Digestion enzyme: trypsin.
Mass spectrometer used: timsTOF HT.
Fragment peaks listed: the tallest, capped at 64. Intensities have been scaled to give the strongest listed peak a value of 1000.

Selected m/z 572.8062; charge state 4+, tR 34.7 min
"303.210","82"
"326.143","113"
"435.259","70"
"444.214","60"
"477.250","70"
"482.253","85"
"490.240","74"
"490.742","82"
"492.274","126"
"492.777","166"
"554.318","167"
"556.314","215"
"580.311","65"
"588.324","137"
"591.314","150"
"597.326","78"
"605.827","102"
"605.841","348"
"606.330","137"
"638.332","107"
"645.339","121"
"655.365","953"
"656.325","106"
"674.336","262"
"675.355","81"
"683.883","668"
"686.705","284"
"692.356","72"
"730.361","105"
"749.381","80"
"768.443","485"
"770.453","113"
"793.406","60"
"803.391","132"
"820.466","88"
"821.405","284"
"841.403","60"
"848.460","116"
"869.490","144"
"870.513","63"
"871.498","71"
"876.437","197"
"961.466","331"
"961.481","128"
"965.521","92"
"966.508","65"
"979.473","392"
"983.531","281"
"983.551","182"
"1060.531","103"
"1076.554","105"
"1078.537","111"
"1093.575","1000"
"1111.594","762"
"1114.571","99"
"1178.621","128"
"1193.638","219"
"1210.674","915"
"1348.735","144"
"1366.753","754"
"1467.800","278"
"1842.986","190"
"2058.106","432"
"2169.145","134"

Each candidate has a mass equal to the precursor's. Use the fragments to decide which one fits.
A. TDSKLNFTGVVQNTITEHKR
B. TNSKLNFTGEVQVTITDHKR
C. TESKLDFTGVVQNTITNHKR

C
Matching b and y ions: 1 for A, 2 for B and 22 for C.

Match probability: 99%
Assigned peaks:
ion	m/z
y2	303.21
y7++	435.26
b9++	490.24
b9++ isotope	490.74
y8++	492.27
y4	554.32
b11-H2O++	580.31
y10-NH3++	597.33
y10++	605.84
y5-NH3	638.33
y5	655.37
b6-H2O	656.33
b6	674.34
y12-NH3++	675.36
y12++	683.88
y18+++	686.71
y6	768.44
a7	793.41
b7-H2O	803.39
b7	821.41
y7	869.49
b9-H2O	961.47
y8-H2O	965.52
y8-NH3	966.51
b9	979.47
y8	983.53
b10-H2O	1060.53
b10	1078.54
y9-H2O	1093.58
y9	1111.59
y10-NH3	1193.64
y10	1210.67
y12-H2O	1348.74
y12	1366.75
y13	1467.80
y16	1842.99
y18	2058.11
y19-H2O	2169.15